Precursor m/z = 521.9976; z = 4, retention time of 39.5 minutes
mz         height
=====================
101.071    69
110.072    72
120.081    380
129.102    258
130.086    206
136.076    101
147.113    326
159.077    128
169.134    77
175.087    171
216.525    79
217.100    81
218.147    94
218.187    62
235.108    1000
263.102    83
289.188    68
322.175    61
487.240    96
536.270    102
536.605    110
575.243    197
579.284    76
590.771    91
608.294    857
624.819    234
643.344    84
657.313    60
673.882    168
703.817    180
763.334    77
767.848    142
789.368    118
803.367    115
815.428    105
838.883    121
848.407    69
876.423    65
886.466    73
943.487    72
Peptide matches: {"DFSESRN(+0.98)NRFSTPEQAAK": "fair", "DFSESRNN(+0.98)RFSTPEQAAK": "speculative", "DFSESR(+0.98)NNRFSTPEQAAK": "speculative", "DFSESRNNRFSTPEQAAK via the M+1 peak": "speculative"}
Organism: Mus musculus
Marked peaks (best match):
y1 +K: 147.113
y2 +A: 218.147
y3 +A: 289.188
y6 +PEQ: 643.344
y6 2+: 322.175
y11 2+: 624.819
y14 3+ +SRN(+0.98): 536.270
y15 3+ +E: 579.284
y16 3+ +S: 608.294
y17 3+ +F: 657.313
b2 +DF: 263.102
y1-H2O: 129.102
y1-NH3: 130.086
a2: 235.108
imm(Q): 101.071
imm(F): 120.081
y14 3+ iso1: 536.605

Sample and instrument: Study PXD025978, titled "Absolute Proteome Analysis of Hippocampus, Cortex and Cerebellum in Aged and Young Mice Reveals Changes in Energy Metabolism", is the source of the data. Taxon: Mus musculus. Conditions of this sample: strain: C57BL/10J; extract: SDS lysate, MED FASP LysC and trypsin digest. Digestion: trypsin. The instrument was Q Exactive HF, and the fragmentation method was HCD.